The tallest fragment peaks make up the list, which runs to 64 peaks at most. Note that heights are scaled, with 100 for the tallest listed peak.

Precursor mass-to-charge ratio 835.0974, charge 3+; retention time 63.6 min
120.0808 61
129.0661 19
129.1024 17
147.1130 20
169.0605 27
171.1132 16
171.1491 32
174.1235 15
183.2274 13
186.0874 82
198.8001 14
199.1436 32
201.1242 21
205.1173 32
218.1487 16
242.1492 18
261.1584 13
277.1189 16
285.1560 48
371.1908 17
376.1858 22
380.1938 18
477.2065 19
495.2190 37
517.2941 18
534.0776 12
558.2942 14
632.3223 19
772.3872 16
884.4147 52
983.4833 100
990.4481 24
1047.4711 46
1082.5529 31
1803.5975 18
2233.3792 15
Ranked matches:
- LGAEVTVVEFLGQIGGPGM(+15.99)DADIAK (fairly high, 85%)
Mods: oxidation on M19
Calculated mass: 2502.2676 Da
Mass error: +1.1 ppm
Measured neutral mass: 2502.270 Da
Order not fixed by the main ion series: L1-G2, V5-I14, G16-M19, A21-I23
Ion assignments: {"Imm-F": 120.0808, "y1-H2O": 129.1024, "y1": 147.1130, "b2": 171.1132, "y2-NH3": 201.1242, "y2": 218.1487, "b3": 242.1492, "b4": 371.1908, "internal-VEF": 376.1858, "y5": 517.2941, "y6": 632.3223, "y10": 990.4481, "y11": 1047.4711}

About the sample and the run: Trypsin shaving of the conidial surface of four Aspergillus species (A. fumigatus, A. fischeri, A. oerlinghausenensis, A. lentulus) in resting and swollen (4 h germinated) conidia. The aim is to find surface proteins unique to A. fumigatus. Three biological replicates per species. Sample details: material: conidial surface peptides (trypsin shaving); medium: potato dextrose agar. The peptides come from proteins digested with trypsin. Measured on Q Exactive HF.